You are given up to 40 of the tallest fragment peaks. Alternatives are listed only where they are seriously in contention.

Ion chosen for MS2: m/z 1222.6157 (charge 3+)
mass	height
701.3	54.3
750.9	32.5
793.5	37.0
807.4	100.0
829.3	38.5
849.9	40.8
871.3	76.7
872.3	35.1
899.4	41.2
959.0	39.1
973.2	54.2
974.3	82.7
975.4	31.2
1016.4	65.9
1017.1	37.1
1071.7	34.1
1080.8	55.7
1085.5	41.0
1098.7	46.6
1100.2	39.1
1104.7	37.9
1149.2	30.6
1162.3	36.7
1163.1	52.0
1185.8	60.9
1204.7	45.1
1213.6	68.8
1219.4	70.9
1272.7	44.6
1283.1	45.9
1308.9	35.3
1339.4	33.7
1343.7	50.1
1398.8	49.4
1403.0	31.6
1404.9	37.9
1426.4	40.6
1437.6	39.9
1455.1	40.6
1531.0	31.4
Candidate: FKDLGEEHFKGLVLIAFSQYLQQCPFDEHVK
Match confidence: very likely, 90%
Competing matches: none close
PTMs: none; Monoisotopic mass: 3664.8388 Da; Explained intensity: 43%; Bonds covered: 12 of 30; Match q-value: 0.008; Order not fixed by the main ion series: F1-G11, I15-A16, L21-Q22, P25-K31
Marked peaks: 871.3 [y7], 974.3 [y8], 1343.7 [y11], 793.5 [y20^3], 701.3 [b12^2], 750.9 [b13^2], 807.4 [b14^2], 899.4 [b16^2], 973.2 [b17^2], 1016.4 [b18^2], 1080.8 [b19^2], 1162.3 [b20^2], 1283.1 [b22^2], 872.3 [y7 isotope], 975.4 [y8 isotope]

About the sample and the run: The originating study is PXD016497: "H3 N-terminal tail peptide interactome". The sample is from Xenopus laevis. Sample details: material: egg extract; extract: biotinylated H3.3 N-terminal tail peptide pull-down, streptavidin beads. Digestion: trypsin. The peptide ions were fragmented by HCD; the mass spectrometer was Orbitrap Fusion. Low-resolution MS/MS; allow 0.5 m/z on fragment masses.